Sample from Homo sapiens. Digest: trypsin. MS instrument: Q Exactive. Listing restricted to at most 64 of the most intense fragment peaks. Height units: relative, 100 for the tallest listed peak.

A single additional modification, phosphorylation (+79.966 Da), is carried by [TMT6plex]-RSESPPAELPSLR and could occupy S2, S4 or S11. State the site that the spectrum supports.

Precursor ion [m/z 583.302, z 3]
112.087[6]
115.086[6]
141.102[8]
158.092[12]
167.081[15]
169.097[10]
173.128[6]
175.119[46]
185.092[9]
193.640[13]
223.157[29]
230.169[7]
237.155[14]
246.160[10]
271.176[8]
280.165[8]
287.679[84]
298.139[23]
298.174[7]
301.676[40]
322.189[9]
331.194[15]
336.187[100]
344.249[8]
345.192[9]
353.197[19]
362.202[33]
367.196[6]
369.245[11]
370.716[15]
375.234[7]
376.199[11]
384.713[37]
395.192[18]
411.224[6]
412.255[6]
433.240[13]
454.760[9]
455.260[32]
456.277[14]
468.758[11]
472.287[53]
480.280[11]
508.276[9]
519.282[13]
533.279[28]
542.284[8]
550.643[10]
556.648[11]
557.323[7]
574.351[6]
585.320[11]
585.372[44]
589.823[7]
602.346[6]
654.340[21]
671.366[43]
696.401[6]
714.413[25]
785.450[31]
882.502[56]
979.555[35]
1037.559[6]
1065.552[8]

Compatible with b2^2 at 237.155, b3^2 at 301.676 and b3 at 602.346: S4. Not compatible: S2. Ion(s) y4 at 472.287, y5 at 585.372 and y8 at 882.502: match for S4, no match for S11. The peptide is [TMT6plex]-RSES[Phospho]PPAELPSLR; the site is S4.

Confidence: 99%
Matched peaks:
ion	m/z
immonium R-17	112.087
internal-PA-28	141.102
y1-17	158.092
internal-PS-18	167.081
internal-PA	169.097
y1	175.119
internal-PS	185.092
b1^2	193.640
intact tag	230.169
b2^2	237.155
y2-17	271.176
internal-LPS-18	280.165
internal-PAE	298.139
internal-LPS	298.174
b3^2	301.676
b4-98^2	336.187
y3	375.234
b5-98^2	384.713
internal-PPAE	395.192
internal-PAEL	411.224
b6-98^2	433.240
y4-17	455.260
b2-17	456.277
b7-98^2	468.758
y4	472.287
internal-PPAEL	508.276
b8-98^2	533.279
prec-98^3	550.643
a3	574.351
b3-17	585.320
y5	585.372
b9-98^2	589.823
b3	602.346
b4-98	671.366
y6-18	696.401
y6	714.413
y7	785.450
y8	882.502
y9	979.555
b8-98	1065.552